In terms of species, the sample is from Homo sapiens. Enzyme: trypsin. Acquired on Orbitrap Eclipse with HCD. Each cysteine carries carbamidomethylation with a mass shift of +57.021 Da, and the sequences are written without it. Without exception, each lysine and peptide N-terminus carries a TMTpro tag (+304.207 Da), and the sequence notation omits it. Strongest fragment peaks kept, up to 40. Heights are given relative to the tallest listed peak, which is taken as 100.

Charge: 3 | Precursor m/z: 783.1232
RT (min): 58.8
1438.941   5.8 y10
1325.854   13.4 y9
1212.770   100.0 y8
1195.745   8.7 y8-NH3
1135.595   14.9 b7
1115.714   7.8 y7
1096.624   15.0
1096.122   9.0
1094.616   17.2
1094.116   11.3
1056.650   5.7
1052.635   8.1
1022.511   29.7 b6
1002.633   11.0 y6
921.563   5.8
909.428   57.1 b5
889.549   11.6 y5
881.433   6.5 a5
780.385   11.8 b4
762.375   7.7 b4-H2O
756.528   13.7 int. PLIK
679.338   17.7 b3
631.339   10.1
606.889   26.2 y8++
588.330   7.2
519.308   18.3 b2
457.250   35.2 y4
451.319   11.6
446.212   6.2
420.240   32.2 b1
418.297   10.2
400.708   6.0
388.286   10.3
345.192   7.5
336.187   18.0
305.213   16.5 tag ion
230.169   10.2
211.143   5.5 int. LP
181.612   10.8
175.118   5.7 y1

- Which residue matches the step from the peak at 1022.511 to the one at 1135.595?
  The difference is 113.084, which corresponds to leucine or isoleucine (L/I), residue mass 113.084.

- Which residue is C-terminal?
  Arginine, i.e. R.

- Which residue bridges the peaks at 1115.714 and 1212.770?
  The spacing comes out at 97.056. That corresponds to proline (P), residue mass 97.053.

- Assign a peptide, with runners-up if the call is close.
  DVCTELLPLIKPQGR
Estimated confidence: almost certain